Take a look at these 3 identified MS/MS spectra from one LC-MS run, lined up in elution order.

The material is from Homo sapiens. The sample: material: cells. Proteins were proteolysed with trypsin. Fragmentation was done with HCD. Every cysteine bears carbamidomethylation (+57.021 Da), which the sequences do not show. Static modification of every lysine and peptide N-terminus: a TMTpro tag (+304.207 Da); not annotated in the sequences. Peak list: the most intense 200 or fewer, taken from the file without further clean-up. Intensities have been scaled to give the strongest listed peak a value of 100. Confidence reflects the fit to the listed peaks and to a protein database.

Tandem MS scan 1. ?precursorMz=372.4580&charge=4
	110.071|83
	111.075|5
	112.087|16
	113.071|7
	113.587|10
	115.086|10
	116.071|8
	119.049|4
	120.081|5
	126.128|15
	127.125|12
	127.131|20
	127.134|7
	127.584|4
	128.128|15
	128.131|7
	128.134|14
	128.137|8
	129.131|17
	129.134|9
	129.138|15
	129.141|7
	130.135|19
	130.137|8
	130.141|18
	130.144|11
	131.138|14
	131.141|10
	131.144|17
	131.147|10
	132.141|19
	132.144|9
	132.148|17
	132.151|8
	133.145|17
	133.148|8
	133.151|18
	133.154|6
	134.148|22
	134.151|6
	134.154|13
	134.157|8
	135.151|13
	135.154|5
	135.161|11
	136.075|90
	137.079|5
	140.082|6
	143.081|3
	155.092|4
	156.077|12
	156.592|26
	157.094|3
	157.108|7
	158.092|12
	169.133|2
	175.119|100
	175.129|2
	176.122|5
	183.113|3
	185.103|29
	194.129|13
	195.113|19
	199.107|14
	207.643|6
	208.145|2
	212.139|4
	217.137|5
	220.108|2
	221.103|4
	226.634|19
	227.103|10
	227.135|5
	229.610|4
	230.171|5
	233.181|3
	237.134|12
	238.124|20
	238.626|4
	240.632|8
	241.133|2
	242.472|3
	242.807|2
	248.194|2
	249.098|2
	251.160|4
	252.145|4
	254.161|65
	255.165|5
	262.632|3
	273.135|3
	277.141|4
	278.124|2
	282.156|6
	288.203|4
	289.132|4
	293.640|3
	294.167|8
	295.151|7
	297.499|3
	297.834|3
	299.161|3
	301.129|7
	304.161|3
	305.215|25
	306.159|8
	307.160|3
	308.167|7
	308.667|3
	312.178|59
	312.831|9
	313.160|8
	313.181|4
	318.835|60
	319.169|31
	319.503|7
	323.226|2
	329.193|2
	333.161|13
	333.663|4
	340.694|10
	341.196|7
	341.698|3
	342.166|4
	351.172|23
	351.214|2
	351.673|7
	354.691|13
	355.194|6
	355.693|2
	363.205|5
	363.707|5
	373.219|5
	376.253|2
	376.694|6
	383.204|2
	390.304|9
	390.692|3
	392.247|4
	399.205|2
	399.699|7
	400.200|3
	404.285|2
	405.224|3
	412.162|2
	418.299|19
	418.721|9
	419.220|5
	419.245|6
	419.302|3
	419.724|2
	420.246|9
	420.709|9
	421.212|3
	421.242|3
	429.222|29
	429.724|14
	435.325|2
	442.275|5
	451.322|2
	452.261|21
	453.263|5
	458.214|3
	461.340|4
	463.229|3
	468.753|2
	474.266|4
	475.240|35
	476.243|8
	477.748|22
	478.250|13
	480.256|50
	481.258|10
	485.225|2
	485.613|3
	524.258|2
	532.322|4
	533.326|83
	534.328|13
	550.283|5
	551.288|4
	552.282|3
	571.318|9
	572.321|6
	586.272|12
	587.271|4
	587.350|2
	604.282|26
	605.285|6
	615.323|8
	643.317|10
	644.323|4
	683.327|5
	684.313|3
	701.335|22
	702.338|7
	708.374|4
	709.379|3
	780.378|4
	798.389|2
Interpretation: LDPRPEYHR (confidence 99%)
Share of listed intensity explained: 74%
Protein: Gephyrin (GPHN, Q9NQX3)
Position in protein: 667-675
Neutral mass: 1485.803 Da
Peaks accounted for: {"175.119": "y1", "312.178": "y2", "156.592": "y2++", "475.240": "y3", "238.124": "y3++", "604.282": "y4", "701.335": "y5", "351.172": "y5++", "429.222": "y6++", "477.748": "y7++", "318.835": "y7+++", "418.299": "b1", "533.326": "b2", "157.108": "y1-H2O", "158.092": "y1-NH3", "294.167": "y2-H2O", "295.151": "y2-NH3", "458.214": "y3-NH3", "229.610": "y3-NH3++", "586.272": "y4-H2O", "293.640": "y4-H2O++", "683.327": "y5-H2O", "684.313": "y5-NH3", "342.166": "y5-H2O++", "420.709": "y6-NH3++", "390.304": "a1", "199.107": "int. PE-CO", "227.103": "int. PE", "254.161": "int. PR", "273.135": "int. YH-CO", "301.129": "int. YH", "351.214": "int. PRP", "383.204": "int. RPE", "480.256": "int. PRPE", "643.317": "int. PRPEY", "780.378": "int. PRPEYH", "110.071": "imm. H", "112.087": "imm. R-NH3", "136.075": "imm. Y", "305.215": "tag ion", "126.128": "reporter ion", "127.125": "reporter ion", "127.131": "reporter ion", "127.134": "reporter ion", "128.128": "reporter ion", "128.131": "reporter ion", "128.134": "reporter ion", "128.137": "reporter ion", "129.131": "reporter ion", "129.134": "reporter ion", "129.138": "reporter ion", "129.141": "reporter ion", "130.135": "reporter ion", "130.137": "reporter ion", "130.141": "reporter ion", "130.144": "reporter ion", "131.138": "reporter ion", "131.141": "reporter ion", "131.144": "reporter ion", "131.147": "reporter ion", "132.141": "reporter ion", "132.144": "reporter ion", "132.148": "reporter ion", "132.151": "reporter ion", "133.145": "reporter ion", "133.148": "reporter ion", "133.151": "reporter ion", "133.154": "reporter ion", "134.148": "reporter ion", "134.151": "reporter ion", "134.154": "reporter ion", "134.157": "reporter ion", "135.151": "reporter ion", "135.154": "reporter ion", "135.161": "reporter ion", "111.075": "imm. H M+1", "137.079": "imm. Y M+1", "157.094": "y2++ M+1", "176.122": "y1 M+1", "238.626": "y3++ M+1", "255.165": "int. PR M+1", "313.181": "y2 M+1", "319.169": "y7+++ M+1", "319.503": "y7+++ M+2", "351.673": "y5++ M+1", "421.212": "y6-NH3++ M+1", "429.724": "y6++ M+1", "476.243": "y3 M+1", "478.250": "y7++ M+1", "481.258": "int. PRPE M+1", "534.328": "b2 M+1", "587.271": "y4-H2O M+1", "605.285": "y4 M+1", "644.323": "int. PRPEY M+1", "702.338": "y5 M+1"}

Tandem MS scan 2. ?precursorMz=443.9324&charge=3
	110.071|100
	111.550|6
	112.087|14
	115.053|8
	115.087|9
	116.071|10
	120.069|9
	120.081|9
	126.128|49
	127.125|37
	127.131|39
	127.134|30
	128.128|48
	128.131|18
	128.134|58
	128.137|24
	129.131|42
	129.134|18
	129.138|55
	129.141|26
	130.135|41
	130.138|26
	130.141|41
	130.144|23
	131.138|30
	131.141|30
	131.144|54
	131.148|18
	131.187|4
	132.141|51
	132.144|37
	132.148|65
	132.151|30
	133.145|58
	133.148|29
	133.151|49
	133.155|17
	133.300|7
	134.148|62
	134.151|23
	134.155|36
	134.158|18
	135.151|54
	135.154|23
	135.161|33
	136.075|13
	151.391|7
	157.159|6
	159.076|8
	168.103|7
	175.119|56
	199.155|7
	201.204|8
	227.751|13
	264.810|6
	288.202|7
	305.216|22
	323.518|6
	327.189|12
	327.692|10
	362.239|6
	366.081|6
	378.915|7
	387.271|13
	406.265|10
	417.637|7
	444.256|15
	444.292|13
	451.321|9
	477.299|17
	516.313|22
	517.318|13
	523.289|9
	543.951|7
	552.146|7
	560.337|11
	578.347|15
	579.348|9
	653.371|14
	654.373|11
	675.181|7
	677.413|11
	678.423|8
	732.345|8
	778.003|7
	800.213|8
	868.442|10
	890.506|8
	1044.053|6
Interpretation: TATVHEVIR (confidence 99%)
Share of listed intensity explained: 85%
Protein: Origin recognition complex subunit 1 (ORC1, Q13415)
Position in protein: 541-549
Neutral mass: 1328.775 Da
Peaks accounted for: {"175.119": "y1", "288.202": "y2", "387.271": "y3", "516.313": "y4", "653.371": "y5", "327.189": "y5++", "406.265": "b1", "477.299": "b2", "578.347": "b3", "677.413": "b4", "560.337": "b3-H2O", "110.071": "imm. H", "112.087": "imm. R-NH3", "305.216": "tag ion", "126.128": "reporter ion", "127.125": "reporter ion", "127.131": "reporter ion", "127.134": "reporter ion", "128.128": "reporter ion", "128.131": "reporter ion", "128.134": "reporter ion", "128.137": "reporter ion", "129.131": "reporter ion", "129.134": "reporter ion", "129.138": "reporter ion", "129.141": "reporter ion", "130.135": "reporter ion", "130.138": "reporter ion", "130.141": "reporter ion", "130.144": "reporter ion", "131.138": "reporter ion", "131.141": "reporter ion", "131.144": "reporter ion", "131.148": "reporter ion", "132.141": "reporter ion", "132.144": "reporter ion", "132.148": "reporter ion", "132.151": "reporter ion", "133.145": "reporter ion", "133.148": "reporter ion", "133.151": "reporter ion", "133.155": "reporter ion", "134.148": "reporter ion", "134.151": "reporter ion", "134.155": "reporter ion", "134.158": "reporter ion", "135.151": "reporter ion", "135.154": "reporter ion", "135.161": "reporter ion", "327.692": "y5++ M+1", "517.318": "y4 M+1", "579.348": "b3 M+1", "654.373": "y5 M+1"}

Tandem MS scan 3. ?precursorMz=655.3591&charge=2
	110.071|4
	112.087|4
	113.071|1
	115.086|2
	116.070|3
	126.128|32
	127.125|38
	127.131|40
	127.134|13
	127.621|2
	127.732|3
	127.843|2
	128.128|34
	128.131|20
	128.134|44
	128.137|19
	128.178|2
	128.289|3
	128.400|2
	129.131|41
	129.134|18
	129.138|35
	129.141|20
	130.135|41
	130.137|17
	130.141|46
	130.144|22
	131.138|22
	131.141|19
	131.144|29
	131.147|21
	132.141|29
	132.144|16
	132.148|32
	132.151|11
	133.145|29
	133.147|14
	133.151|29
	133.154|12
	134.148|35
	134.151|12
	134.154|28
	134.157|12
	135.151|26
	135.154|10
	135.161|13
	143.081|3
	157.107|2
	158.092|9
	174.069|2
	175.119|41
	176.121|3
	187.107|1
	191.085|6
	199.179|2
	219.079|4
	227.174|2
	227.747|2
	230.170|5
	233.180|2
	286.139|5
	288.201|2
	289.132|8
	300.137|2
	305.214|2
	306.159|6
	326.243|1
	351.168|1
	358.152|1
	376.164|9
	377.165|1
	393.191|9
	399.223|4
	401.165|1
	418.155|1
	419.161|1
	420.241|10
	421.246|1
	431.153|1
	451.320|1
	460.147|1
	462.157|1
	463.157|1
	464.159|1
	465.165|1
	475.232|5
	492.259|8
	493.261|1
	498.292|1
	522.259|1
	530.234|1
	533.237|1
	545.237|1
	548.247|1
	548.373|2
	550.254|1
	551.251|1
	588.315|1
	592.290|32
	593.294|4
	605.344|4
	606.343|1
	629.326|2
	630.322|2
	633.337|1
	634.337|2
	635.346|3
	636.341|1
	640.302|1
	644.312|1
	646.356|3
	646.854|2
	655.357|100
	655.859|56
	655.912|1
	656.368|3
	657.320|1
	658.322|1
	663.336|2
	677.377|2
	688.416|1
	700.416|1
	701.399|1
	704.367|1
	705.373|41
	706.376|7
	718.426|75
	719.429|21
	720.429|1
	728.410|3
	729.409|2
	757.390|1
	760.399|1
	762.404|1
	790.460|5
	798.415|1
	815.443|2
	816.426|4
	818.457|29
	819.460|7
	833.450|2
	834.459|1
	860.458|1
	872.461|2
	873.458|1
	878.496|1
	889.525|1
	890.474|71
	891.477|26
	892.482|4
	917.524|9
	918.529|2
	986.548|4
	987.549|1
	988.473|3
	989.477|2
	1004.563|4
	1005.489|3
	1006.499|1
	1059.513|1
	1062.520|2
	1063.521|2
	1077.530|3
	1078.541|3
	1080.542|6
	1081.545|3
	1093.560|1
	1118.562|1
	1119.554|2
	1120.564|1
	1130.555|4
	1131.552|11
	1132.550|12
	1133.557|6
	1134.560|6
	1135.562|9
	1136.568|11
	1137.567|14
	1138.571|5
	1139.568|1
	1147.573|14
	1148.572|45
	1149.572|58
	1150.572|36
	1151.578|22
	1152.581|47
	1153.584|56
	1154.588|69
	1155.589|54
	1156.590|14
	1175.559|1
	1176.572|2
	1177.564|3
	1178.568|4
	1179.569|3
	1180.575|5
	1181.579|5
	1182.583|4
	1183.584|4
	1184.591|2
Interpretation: DGDLIVSMR (confidence 99%)
Share of listed intensity explained: 70%
Protein: Histone-lysine N-methyltransferase SETDB1 (SETDB1, Q15047)
Position in protein: 195-203
Neutral mass: 1308.704 Da
Peaks accounted for: {"175.119": "y1", "306.159": "y2", "393.191": "y3", "492.259": "y4", "605.344": "y5", "718.426": "y6", "833.450": "y7", "890.474": "y8", "420.241": "b1", "592.290": "b3", "705.373": "b4", "818.457": "b5", "917.524": "b6", "1004.563": "b7", "157.107": "y1-H2O", "158.092": "y1-NH3", "289.132": "y2-NH3", "376.164": "y3-NH3", "475.232": "y4-NH3", "588.315": "y5-NH3", "700.416": "y6-H2O", "701.399": "y6-NH3", "815.443": "y7-H2O", "816.426": "y7-NH3", "872.461": "y8-H2O", "986.548": "b7-H2O", "677.377": "a4", "790.460": "a5", "889.525": "a6", "646.356": "parent-H2O++", "655.357": "parent++", "187.107": "int. VS", "191.085": "int. SM-CO", "199.179": "int. LI-CO", "219.079": "int. SM", "227.174": "int. LI", "286.139": "int. GDL", "326.243": "int. LIV", "399.223": "int. GDLI", "112.087": "imm. R-NH3", "305.214": "tag ion", "126.128": "reporter ion", "127.125": "reporter ion", "127.131": "reporter ion", "127.134": "reporter ion", "128.128": "reporter ion", "128.131": "reporter ion", "128.134": "reporter ion", "128.137": "reporter ion", "129.131": "reporter ion", "129.134": "reporter ion", "129.138": "reporter ion", "129.141": "reporter ion", "130.135": "reporter ion", "130.137": "reporter ion", "130.141": "reporter ion", "130.144": "reporter ion", "131.138": "reporter ion", "131.141": "reporter ion", "131.144": "reporter ion", "131.147": "reporter ion", "132.141": "reporter ion", "132.144": "reporter ion", "132.148": "reporter ion", "132.151": "reporter ion", "133.145": "reporter ion", "133.147": "reporter ion", "133.151": "reporter ion", "133.154": "reporter ion", "134.148": "reporter ion", "134.151": "reporter ion", "134.154": "reporter ion", "134.157": "reporter ion", "135.151": "reporter ion", "135.154": "reporter ion", "135.161": "reporter ion", "176.121": "y1 M+1", "377.165": "y3-NH3 M+1", "421.246": "b1 M+1", "493.261": "y4 M+1", "593.294": "b3 M+1", "606.343": "y5 M+1", "646.854": "parent-H2O++ M+1", "655.859": "parent++ M+1", "706.376": "b4 M+1", "719.429": "y6 M+1", "720.429": "y6 M+2", "819.460": "b5 M+1", "834.459": "y7 M+1", "873.458": "y8-H2O M+1", "891.477": "y8 M+1", "892.482": "y8 M+2", "918.529": "b6 M+1", "987.549": "b7-H2O M+1"}